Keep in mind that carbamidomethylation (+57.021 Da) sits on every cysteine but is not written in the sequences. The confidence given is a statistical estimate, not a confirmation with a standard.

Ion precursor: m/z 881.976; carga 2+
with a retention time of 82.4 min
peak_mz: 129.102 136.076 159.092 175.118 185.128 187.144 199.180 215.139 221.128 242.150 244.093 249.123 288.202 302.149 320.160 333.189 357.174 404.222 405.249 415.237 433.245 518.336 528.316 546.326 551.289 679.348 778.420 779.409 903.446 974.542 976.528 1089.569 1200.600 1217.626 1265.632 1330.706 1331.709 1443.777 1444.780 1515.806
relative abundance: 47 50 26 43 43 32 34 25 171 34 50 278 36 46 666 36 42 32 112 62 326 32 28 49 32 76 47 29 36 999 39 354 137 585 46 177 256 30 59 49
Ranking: {"TFALIQDPVVQFASAR": "very strong, 99%"}
Calculated mass: 1761.9414 Da
Share of listed intensity explained: 90%
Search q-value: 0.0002
From protein: Glutaminase A (SMACR_02525, A0A8S8ZQD4)
Position in protein: 291-306
Taxon: Sordaria macrospora
Measured neutral mass: 1761.937 Da
Peak annotations:
m/z 175.118: y1
m/z 185.128: int AL
m/z 221.128: a2
m/z 242.150: int IQ
m/z 244.093: int QD
m/z 249.123: b2
m/z 302.149: b3-H2O
m/z 320.160: b3
m/z 333.189: y3
m/z 357.174: int IQD
m/z 404.222: y4
m/z 405.249: a4
m/z 415.237: b4-H2O
m/z 433.245: b4
m/z 518.336: a5
m/z 528.316: b5-H2O
m/z 546.326: b5
m/z 551.289: y5
m/z 679.348: y6
m/z 778.420: y7
m/z 974.542: y9
m/z 1089.569: y10
m/z 1200.600: y11-NH3
m/z 1217.626: y11
m/z 1330.706: y12
m/z 1331.709: y12 isotope
m/z 1443.777: y13

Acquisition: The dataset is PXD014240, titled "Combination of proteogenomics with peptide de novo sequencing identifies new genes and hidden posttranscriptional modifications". Derived from Sordaria macrospora. Sample conditions: strain: R19027 (wild type); genotype: wild type; genome: PRJNA391581; material: mycelium; time: 7 days; medium: BMM liquid medium; method: trypsin digestion, pH 8. The protease here was trypsin.